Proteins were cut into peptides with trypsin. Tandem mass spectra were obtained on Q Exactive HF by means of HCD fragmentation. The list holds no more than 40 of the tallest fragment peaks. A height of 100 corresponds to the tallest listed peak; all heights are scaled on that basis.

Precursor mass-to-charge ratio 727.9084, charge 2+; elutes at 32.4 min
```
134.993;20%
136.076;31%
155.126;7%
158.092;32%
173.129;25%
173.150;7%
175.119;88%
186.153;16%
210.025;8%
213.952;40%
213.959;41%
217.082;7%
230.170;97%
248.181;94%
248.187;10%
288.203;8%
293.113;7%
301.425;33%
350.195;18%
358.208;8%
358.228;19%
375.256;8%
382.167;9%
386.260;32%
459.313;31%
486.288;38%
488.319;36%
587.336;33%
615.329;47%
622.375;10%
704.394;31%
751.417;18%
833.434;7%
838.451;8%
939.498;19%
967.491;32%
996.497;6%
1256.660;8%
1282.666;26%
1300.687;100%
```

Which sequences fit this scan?
TK[+229.1629]YETEVSLR [near certain, 99%]

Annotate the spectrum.
immonium Y: 136.076
y1-NH3: 158.092
y1: 175.119
intact tag: 230.170
y2: 288.203
y3-NH3: 358.208
b2: 459.313
b3: 622.375
y6: 704.394
b4: 751.417
y7: 833.434
y8: 996.497

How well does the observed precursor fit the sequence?
The calculated m/z comes out at 727.9063, for an error of +3.0 ppm.

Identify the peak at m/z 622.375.
m/z 622.375 is assigned as b3, that is, the first 3 residues (TKY), charge 1+.

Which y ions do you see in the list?
y1, y2, y6, y7 and y8.

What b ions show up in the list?
b2, b3 and b4.